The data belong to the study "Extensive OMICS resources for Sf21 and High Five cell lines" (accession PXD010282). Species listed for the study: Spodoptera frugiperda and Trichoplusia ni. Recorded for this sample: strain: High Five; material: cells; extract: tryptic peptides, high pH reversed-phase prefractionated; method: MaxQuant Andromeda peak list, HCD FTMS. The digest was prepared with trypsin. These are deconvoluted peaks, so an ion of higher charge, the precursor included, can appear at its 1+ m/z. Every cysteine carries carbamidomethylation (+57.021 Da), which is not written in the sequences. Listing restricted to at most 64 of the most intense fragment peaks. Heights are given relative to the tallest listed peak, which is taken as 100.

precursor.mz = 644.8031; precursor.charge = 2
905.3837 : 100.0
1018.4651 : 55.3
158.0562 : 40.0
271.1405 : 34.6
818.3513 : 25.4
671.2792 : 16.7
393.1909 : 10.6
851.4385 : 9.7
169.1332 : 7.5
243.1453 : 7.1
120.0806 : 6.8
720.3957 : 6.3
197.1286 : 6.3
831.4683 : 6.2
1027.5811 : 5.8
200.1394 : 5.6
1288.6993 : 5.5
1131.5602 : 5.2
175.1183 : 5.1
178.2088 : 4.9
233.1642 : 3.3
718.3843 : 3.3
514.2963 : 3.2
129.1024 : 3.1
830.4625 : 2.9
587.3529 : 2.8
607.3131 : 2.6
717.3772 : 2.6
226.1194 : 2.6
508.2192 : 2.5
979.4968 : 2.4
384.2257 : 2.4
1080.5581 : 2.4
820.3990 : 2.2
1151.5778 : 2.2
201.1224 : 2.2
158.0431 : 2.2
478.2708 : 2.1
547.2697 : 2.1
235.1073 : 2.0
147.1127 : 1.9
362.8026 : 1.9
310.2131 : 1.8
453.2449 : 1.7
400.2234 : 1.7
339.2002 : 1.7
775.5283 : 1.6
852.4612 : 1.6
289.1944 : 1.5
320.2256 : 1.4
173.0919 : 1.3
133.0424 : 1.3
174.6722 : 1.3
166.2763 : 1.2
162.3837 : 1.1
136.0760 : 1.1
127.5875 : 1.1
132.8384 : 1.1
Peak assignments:
  905.3837 y7+
  1018.4651 y8+
  158.0562 b1+
  271.1405 b2+
  818.3513 y6+
  671.2792 y5+
  393.1909 y3+
  243.1453 a2+
  120.0806 immonium F
  1131.5602 y9+
  175.1183 y1+
  508.2192 y4+
  384.2257 b3+
  201.1224 internal IS
  235.1073 internal SF
  453.2449 b4-H2O+
  136.0760 immonium Y
Best hit: [Carbamyl]-NIISFYDMSR
Conf.: 0.90
PTMs: carbamylation on the N-terminus; Chemical formula: C56H85N15O18S; Monoisotopic mass: 1287.5918 Da; Intensity explained: 72%; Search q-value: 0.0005; Source protein: H(+)-transporting two-sector ATPase (LOC113496116, A0A7E5VRS4); Position in protein: 543-552; Organism: Trichoplusia ni; Measured neutral mass: 1287.592 Da; Order not shown by the fragments: M8-S9